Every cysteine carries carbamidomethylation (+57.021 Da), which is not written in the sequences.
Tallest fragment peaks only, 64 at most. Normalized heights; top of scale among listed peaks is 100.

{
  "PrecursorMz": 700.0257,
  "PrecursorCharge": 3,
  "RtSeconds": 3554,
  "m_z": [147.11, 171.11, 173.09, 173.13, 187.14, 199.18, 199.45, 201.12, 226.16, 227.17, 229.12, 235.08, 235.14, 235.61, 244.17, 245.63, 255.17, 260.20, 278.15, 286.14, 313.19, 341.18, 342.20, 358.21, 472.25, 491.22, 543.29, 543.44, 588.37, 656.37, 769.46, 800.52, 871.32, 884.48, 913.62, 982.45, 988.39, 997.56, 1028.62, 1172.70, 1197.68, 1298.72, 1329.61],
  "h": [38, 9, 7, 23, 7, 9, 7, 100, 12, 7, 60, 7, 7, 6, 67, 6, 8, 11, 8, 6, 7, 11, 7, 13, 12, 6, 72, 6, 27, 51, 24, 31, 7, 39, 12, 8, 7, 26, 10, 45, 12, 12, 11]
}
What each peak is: 147.11: y1 | 173.13: a2 | 199.18: int(LL-CO) | 201.12: b2 | 226.16: y2-H2O | 227.17: int(LL) | 229.12: int(LD) | 235.08: int(SM[Oxidation]) | 244.17: y2 | 341.18: y3-NH3 | 342.20: int(LDL) | 358.21: y3 | 472.25: y4 | 543.29: y5 | 656.37: y6 | 769.46: y7 | 884.48: y8 | 997.56: y9 | 1197.68: y11 | 1298.72: y12 | 1329.61: b12
Proposed peptide: ISM[Oxidation]EDAHTTVLDLLANNPK
Confidence in the match: very high
Calculated monoisotopic mass: 2097.0412 Da; Precursor error: +6.7 ppm; Matched intensity: 71%; Protein: Protein phosphatase 2C homolog 2 (SMACR_06516, A0A8S8ZGC1); Residues: 34-52; Species: Sordaria macrospora; Observed mass: 2097.055 Da; Order taken from the database: I1-S2, M3-H7, T9-V10

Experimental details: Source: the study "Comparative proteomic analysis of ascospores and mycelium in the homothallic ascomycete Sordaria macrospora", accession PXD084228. In terms of species, the sample is from Sordaria macrospora. Sample conditions: genotype: wild type; medium: SWG medium. The protease here was trypsin. Fragmentation was carried out by HCD, with Q Exactive HF as the instrument.